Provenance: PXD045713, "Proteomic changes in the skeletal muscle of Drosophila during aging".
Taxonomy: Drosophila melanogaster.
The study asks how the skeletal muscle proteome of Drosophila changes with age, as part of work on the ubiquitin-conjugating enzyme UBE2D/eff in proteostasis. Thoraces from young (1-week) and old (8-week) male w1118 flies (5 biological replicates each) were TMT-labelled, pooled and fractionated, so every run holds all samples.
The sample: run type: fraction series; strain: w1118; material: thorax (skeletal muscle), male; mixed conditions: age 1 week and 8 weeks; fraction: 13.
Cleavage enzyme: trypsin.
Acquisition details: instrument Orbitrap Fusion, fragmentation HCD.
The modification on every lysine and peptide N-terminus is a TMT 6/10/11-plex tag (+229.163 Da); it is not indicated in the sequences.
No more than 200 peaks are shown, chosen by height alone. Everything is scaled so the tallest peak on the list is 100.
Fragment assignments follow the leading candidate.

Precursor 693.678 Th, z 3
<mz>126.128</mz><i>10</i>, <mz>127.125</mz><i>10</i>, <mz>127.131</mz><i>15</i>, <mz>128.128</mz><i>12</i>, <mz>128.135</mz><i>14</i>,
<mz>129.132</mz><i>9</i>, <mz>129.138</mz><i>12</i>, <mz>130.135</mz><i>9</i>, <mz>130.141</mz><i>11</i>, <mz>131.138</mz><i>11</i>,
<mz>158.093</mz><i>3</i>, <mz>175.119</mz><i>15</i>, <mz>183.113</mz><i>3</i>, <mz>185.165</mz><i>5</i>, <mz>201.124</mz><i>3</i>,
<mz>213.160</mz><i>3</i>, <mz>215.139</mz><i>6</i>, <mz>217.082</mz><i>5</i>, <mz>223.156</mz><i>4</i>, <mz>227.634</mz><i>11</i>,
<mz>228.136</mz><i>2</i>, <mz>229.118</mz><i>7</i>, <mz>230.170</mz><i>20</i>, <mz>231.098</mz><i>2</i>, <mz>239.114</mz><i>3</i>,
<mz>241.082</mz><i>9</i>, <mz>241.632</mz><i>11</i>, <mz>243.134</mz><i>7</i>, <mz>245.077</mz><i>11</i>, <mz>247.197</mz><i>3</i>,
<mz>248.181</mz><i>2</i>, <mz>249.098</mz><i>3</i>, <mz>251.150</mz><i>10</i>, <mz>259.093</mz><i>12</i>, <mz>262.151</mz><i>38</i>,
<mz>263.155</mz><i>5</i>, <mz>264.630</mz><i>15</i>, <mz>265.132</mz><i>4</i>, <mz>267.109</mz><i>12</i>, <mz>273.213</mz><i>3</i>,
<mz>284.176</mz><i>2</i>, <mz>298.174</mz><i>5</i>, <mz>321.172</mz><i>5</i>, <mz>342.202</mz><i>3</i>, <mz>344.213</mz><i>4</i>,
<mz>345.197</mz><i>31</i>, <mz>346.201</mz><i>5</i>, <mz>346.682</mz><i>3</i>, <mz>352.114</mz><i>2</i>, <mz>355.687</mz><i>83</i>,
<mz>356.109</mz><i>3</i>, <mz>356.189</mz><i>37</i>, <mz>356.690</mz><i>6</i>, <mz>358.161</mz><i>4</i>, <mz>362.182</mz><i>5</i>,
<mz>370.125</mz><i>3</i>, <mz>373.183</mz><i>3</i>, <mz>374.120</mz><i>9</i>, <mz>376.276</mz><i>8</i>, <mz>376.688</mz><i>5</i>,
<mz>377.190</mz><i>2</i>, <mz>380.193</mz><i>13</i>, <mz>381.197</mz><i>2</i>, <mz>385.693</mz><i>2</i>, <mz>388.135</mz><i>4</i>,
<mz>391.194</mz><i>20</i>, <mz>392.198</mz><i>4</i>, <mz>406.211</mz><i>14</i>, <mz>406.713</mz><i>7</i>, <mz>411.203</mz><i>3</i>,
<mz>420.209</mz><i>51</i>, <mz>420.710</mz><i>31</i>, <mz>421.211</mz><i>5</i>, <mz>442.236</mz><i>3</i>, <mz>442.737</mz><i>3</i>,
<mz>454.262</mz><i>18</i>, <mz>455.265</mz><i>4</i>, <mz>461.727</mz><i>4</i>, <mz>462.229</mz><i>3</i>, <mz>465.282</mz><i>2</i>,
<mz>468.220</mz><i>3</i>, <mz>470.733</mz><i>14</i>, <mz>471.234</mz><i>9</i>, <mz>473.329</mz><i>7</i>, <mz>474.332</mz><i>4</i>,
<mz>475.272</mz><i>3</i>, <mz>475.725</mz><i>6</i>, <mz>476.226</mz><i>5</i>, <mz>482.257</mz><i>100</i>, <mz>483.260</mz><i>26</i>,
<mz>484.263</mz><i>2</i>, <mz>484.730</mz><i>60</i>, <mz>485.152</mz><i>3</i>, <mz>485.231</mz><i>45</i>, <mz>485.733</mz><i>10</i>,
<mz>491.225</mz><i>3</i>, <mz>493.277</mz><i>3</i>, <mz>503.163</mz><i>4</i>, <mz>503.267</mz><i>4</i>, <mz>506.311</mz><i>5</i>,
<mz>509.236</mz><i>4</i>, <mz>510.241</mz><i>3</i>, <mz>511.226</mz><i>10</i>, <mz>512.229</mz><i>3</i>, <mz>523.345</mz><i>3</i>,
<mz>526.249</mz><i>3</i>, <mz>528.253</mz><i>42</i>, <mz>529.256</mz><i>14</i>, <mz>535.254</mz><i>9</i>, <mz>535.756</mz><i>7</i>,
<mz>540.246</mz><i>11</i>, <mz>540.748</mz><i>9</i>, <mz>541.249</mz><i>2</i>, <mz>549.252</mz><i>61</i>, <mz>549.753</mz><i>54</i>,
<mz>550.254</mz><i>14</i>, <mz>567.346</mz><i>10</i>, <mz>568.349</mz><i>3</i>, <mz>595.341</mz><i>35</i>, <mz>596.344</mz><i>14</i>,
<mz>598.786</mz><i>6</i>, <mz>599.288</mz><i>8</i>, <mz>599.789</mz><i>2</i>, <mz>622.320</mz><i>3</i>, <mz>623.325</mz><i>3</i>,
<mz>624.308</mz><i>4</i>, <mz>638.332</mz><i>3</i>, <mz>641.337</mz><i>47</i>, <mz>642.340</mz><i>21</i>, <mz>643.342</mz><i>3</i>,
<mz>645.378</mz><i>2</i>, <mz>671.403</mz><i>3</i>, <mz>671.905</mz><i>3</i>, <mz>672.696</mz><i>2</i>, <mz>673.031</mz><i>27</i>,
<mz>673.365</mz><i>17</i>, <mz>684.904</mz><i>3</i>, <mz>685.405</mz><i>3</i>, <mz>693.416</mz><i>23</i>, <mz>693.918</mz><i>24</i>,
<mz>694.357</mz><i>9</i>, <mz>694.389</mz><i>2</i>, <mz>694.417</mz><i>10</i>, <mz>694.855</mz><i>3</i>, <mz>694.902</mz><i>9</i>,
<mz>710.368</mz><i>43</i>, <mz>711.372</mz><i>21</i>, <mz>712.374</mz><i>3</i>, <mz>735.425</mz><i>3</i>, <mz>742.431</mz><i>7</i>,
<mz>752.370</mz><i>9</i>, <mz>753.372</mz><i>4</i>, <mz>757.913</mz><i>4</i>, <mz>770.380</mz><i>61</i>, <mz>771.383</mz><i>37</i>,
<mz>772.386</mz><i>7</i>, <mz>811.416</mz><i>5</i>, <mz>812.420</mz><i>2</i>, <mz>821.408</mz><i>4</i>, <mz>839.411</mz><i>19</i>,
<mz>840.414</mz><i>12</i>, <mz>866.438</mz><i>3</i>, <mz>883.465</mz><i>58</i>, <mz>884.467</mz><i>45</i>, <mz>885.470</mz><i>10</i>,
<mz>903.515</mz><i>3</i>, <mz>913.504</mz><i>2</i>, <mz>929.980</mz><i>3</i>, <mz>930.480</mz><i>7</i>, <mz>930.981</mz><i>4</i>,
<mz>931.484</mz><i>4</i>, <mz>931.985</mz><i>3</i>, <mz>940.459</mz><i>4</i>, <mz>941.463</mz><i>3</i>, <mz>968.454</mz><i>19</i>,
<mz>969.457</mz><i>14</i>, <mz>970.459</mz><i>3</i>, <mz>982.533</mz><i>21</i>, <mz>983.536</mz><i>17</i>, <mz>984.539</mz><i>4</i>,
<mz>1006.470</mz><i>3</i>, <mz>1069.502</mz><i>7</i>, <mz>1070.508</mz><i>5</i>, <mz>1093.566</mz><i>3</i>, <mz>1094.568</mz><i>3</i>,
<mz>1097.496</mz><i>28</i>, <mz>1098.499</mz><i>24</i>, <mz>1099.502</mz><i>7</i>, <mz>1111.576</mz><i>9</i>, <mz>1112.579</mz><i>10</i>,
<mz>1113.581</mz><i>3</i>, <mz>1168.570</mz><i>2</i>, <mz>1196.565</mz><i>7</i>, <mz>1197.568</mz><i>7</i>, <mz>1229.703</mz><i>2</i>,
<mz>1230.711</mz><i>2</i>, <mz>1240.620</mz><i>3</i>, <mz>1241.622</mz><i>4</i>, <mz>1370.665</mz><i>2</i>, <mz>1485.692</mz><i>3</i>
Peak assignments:
* 175.119 = y1 +R
* 262.151 = y2 +S
* 391.194 = y3 +E
* 528.253 = y4 +H
* 264.630 = y4^2
* 641.337 = y5 +L
* 321.172 = y5^2
* 770.380 = y6 +E
* 385.693 = y6^2
* 883.465 = y7 +I
* 442.236 = y7^2
* 982.533 = y8 +V
* 1111.576 = y9 +E
* 1240.620 = y10 +E
* 345.197 = b1 +D
* 482.257 = b2 +H
* 241.632 = b2^2
* 595.341 = b3 +I
* 298.174 = b3^2
* 710.368 = b4 +D
* 355.687 = b4^2
* 839.411 = b5 +E
* 420.209 = b5^2
* 968.454 = b6 +E
* 484.730 = b6^2
* 1097.496 = b7 +E
* 549.252 = b7^2
* 1196.565 = b8 +V
* 598.786 = b8^2
* 158.093 = y1-NH3
* 373.183 = y3-H2O
* 510.241 = y4-H2O
* 511.226 = y4-NH3
* 624.308 = y5-NH3
* 752.370 = y6-H2O
* 376.688 = y6-H2O^2
* 866.438 = y7-NH3
* 1093.566 = y9-H2O
* 346.682 = b4-H2O^2
* 821.408 = b5-H2O
* 411.203 = b5-H2O^2
* 475.725 = b6-H2O^2
* 540.246 = b7-H2O^2
* 454.262 = a2
* 567.346 = a3
* 811.416 = a5
* 940.459 = a6
* 1069.502 = a7
* 1168.570 = a8
* 185.165 = internal-VI-CO
* 201.124 = internal-ID-CO
* 213.160 = internal-VI
* 215.139 = internal-IE-CO
* 217.082 = internal-ES
* 223.156 = internal-HI-CO
* 229.118 = internal-ID
* 231.098 = internal-EE-CO
* 239.114 = internal-HE-CO
* 241.082 = internal-EE-H2O
* 243.134 = internal-IE
* 245.077 = internal-DE
* 249.098 = internal-HE-H2O
* 251.150 = internal-HI
* 259.093 = internal-EE
* 267.109 = internal-HE
* 342.202 = internal-EVI
* 356.109 = internal-DEE-H2O
* 358.161 = internal-IDE
* 362.182 = internal-ELH-H2O
* 370.125 = internal-EEE-H2O
* 374.120 = internal-DEE
* 380.193 = internal-ELH
* 388.135 = internal-EEE
* 493.277 = internal-IELH
* 503.163 = internal-DEEE
* 509.236 = internal-ELHE
* 230.170 = intact tag
* 126.128 = reporter ion
* 127.125 = reporter ion
* 127.131 = reporter ion
* 128.128 = reporter ion
* 128.135 = reporter ion
* 129.132 = reporter ion
* 129.138 = reporter ion
* 130.135 = reporter ion
* 130.141 = reporter ion
* 131.138 = reporter ion
* 263.155 = y2 isotope
* 265.132 = y4^2 isotope
* 346.201 = b1 isotope
* 356.189 = b4^2 isotope
* 356.690 = b4^2 2nd isotope
* 377.190 = y6-H2O^2 isotope
* 381.197 = internal-ELH isotope
* 392.198 = y3 isotope
* 420.710 = b5^2 isotope
* 421.211 = b5^2 2nd isotope
* 442.737 = y7^2 isotope
* 455.265 = a2 isotope
* 476.226 = b6-H2O^2 isotope
* 483.260 = b2 isotope
* 484.263 = b2 2nd isotope
* 485.231 = b6^2 isotope
* 485.733 = b6^2 2nd isotope
* 512.229 = y4-NH3 isotope
* 529.256 = y4 isotope
* 540.748 = b7-H2O^2 isotope
* 541.249 = b7-H2O^2 2nd isotope
* 549.753 = b7^2 isotope
* 550.254 = b7^2 2nd isotope
* 568.349 = a3 isotope
* 596.344 = b3 isotope
* 599.288 = b8^2 isotope
* 599.789 = b8^2 2nd isotope
* 642.340 = y5 isotope
* 643.342 = y5 2nd isotope
* 711.372 = b4 isotope
* 712.374 = b4 2nd isotope
* 753.372 = y6-H2O isotope
* 771.383 = y6 isotope
* 772.386 = y6 2nd isotope
* 812.420 = a5 isotope
* 840.414 = b5 isotope
* 884.467 = y7 isotope
* 885.470 = y7 2nd isotope
* 941.463 = a6 isotope
* 969.457 = b6 isotope
* 970.459 = b6 2nd isotope
* 983.536 = y8 isotope
* 984.539 = y8 2nd isotope
* 1070.508 = a7 isotope
* 1094.568 = y9-H2O isotope
* 1098.499 = b7 isotope
* 1099.502 = b7 2nd isotope
* 1112.579 = y9 isotope
* 1113.581 = y9 2nd isotope
* 1197.568 = b8 isotope
* 1241.622 = y10 isotope
Possible sequences:
* DHIDEEEVIELHESR (prob. 99%)
Modifications: only the fixed ones
Share of listed intensity explained: 84%
Precursor neutral mass: 2078.012 Da